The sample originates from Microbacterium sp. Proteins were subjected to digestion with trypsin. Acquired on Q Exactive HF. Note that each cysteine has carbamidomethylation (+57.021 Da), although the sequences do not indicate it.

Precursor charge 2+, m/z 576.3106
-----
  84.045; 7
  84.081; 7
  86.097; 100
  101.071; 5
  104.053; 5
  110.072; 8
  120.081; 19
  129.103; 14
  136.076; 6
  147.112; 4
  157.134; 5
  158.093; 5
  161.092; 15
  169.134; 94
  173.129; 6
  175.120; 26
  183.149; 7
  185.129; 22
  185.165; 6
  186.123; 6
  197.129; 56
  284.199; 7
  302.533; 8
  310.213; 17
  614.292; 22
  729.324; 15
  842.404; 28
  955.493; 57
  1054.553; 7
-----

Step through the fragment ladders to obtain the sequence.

The precursor ion (m/z 576.3106, charge 2+) has a neutral mass of 1150.607 Da.

Reading from the C-terminal end, the y series starts at water plus a proton (19.018):
y1 175.120: +156.102 = R
y(n) 614.292: +439.172 = an unassigned stretch
y(n) 729.324: +115.032 = D
y(n) 842.404: +113.080 = L/I
y(n) 955.493: +113.089 = L/I
y(n) 1054.553: +99.060 = V
Whole peptide (MH+) minus the last y ion: 97.06 = P

For the b series, read from the N-terminus and start from a proton (1.007):
b2 197.129: +196.122 = a gap (could be P + V, in either order)
b3 310.213: +113.084 = L/I

From these steps alone: PVLLD<439.172>R. L stands for leucine or isoleucine, which have the same mass.

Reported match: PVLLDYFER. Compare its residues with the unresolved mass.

The gap of 439.172 is YFE, calculated 439.174.
Whole peptide: calculated 1150.602 Da, measured 1150.607.

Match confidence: 0.99
Interpreted peaks:
m/z 84.05: imm E-H2O
m/z 86.10: imm L/I
m/z 120.08: imm F
m/z 136.08: imm Y
m/z 158.09: y1-NH3
m/z 169.13: a2
m/z 175.12: y1
m/z 197.13: b2
m/z 310.21: b3
m/z 614.29: y4
m/z 729.32: y5
m/z 842.40: y6
m/z 955.49: y7
m/z 1054.55: y8